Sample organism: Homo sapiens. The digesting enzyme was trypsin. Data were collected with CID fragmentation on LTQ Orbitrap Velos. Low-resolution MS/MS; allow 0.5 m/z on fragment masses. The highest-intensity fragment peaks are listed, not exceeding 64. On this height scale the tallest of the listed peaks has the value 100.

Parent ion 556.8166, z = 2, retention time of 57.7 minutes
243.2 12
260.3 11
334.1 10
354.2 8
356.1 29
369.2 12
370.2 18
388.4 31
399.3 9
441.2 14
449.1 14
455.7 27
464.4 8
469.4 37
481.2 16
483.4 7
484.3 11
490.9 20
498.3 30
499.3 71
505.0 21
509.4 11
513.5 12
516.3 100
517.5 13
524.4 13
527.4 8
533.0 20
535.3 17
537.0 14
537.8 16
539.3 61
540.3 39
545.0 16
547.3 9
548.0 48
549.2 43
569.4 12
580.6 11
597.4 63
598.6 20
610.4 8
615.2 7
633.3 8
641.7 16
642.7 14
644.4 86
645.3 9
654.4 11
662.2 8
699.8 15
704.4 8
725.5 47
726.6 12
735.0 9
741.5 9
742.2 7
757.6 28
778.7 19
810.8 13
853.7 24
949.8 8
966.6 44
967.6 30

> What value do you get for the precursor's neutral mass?
In daltons, 1111.619, from (m/z − 1.00728) × 2.

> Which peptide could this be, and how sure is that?
LEILQQQLQ (99%)

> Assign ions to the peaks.
243.2  b2
260.3  y2
370.2  y3-H2O
388.4  y3
469.4  b4
499.3  y4-NH3
516.3  y4
548.0  precursor-H2O^2+
569.4  a5
597.4  b5
598.6  b5 iso1
644.4  y5
645.3  y5 iso1
725.5  b6
726.6  b6 iso1
966.6  b8
967.6  b8 iso1

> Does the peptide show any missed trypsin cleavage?
No site was missed.

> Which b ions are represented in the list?
b2, b4, b5, b6 and b8.